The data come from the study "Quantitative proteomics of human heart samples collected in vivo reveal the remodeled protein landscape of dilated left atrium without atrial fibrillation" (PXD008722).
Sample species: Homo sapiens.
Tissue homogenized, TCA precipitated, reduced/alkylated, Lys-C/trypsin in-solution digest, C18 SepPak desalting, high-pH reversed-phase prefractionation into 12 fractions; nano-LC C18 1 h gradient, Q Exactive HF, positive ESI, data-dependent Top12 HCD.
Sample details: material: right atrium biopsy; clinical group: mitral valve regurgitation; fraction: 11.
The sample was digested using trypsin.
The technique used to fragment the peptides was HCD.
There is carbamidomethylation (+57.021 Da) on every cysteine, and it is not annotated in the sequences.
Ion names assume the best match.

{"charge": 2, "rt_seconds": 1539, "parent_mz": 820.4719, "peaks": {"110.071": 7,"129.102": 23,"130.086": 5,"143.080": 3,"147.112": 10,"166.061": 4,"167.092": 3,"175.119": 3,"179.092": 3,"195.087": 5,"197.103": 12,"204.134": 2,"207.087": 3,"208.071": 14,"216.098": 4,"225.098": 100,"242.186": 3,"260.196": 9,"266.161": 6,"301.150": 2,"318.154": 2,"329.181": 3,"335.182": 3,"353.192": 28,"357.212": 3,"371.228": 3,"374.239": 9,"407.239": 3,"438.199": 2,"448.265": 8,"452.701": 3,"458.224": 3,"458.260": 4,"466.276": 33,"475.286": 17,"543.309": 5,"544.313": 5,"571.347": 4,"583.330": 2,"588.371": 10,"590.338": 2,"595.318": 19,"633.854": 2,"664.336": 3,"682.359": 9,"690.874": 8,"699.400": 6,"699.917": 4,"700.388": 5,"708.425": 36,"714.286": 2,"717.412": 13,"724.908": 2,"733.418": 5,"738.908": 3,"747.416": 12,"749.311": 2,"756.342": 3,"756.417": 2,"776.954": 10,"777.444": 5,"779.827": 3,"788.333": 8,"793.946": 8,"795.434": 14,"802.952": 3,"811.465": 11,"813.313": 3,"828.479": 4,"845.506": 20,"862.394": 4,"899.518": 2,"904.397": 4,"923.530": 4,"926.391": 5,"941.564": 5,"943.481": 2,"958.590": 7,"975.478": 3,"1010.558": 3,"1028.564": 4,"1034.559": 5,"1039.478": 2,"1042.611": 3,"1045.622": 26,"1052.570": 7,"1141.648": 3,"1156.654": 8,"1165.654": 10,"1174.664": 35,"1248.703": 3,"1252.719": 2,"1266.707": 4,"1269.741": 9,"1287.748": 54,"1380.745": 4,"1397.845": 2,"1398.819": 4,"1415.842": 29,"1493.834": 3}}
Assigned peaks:
  147.11 y1
  260.20 y2
  374.24 y3
  475.29 y4
  588.37 y5
  717.41 y6
  845.51 y7
  958.59 y8
  1045.62 y9
  1174.66 y10
  1287.75 y11
  1415.84 y12
  708.43 y12++
  776.95 y13++
  225.10 b2
  353.19 b3
  466.28 b4
  595.32 b5
  795.43 b7
  923.53 b8
  1052.57 b9
  1165.65 b10
  583.33 b10++
  1266.71 b11
  633.85 b11++
  1380.75 b12
  690.87 b12++
  1493.83 b13
  747.42 b13++
  129.10 y1-H2O
  130.09 y1-NH3
  242.19 y2-H2O
  357.21 y3-NH3
  458.26 y4-NH3
  571.35 y5-NH3
  699.40 y6-H2O
  700.39 y6-NH3
  828.48 y7-NH3
  941.56 y8-NH3
  1156.65 y10-H2O
  1269.74 y11-H2O
  1397.85 y12-H2O
  1398.82 y12-NH3
  699.92 y12-NH3++
  207.09 b2-H2O
  335.18 b3-H2O
  448.27 b4-H2O
  664.34 b6-H2O
  1034.56 b9-H2O
  738.91 b13-NH3++
  197.10 a2
  811.47 prec-H2O++
  216.10 internal TN
  266.16 internal HK
  329.18 internal ITN
  371.23 internal KLE
  458.22 internal EITN
  110.07 imm(H)
Best match: SHKLESIKEITNLK - confident, 99%
Formula: C72H126N20O23
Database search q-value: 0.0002
Protein match: Early endosome antigen 1 (EEA1, Q15075)
Location: 1149-1162
Species: Homo sapiens
Residues whose order the peaks leave open: none